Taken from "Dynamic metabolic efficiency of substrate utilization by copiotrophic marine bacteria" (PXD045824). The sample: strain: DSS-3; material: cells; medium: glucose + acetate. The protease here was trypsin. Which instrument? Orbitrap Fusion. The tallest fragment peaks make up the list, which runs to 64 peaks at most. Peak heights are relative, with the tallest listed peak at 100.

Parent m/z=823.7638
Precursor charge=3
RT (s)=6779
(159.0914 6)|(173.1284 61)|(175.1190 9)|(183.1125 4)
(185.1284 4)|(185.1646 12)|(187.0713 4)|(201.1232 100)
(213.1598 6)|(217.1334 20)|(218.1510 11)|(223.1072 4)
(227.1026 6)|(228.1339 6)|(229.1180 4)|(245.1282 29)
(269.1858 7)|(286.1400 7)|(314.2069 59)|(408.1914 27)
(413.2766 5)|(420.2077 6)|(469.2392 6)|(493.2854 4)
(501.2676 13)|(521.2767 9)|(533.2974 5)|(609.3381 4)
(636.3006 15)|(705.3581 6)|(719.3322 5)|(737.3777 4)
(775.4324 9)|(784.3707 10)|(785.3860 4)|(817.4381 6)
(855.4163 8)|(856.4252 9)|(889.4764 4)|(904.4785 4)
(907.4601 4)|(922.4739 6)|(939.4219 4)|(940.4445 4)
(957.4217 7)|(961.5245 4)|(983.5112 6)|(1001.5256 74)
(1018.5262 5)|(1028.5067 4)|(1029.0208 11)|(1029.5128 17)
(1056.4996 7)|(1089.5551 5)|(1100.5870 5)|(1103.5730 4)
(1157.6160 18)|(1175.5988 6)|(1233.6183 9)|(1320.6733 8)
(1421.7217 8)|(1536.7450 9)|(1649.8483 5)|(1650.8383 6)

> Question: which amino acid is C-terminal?
Lysine, symbol K.

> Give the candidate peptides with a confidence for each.
TVIVPFYLDTYGVPEGGKLSDAK
How sure: fairly high

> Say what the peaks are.
b2+: 201.1232
y10+: 1001.5256
a2+: 173.1284
b3+: 314.2069
int. PF: 245.1282
int. PFY: 408.1914
int. PF-CO: 217.1334
y12+: 1157.6160
int. PFYLD: 636.3006
y10++: 501.2676
int. VI-CO: 185.1646
y2+: 218.1510
y19++: 1029.0208
y8+: 775.4324
y15+: 1536.7450
int. PFYL: 521.2767
y13+: 1320.6733
y14+: 1421.7217
int. VI: 213.1598
y4+: 420.2077
int. PEGGK: 469.2392
y16+ isotope: 1650.8383
y10-H2O+: 983.5112
int. PE: 227.1026
y22-H2O++: 1175.5988
y11+: 1100.5870
y16+: 1649.8483
b4+: 413.2766
y5+: 533.2974
y9+: 904.4785
b2-H2O+: 183.1125
int. EG: 187.0713
int. LD: 229.1180

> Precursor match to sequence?
Calculation gives m/z 823.7686, hence an error of -5.8 ppm.

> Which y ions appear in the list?
y2, y4, y5, y8, y9, y10, y11, y12, y13, y14, y15, y16 and y19.

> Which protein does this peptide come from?
Uncharacterized protein (SPO1221, Q5LU37, Ruegeria pomeroyi), residues 124 to 146.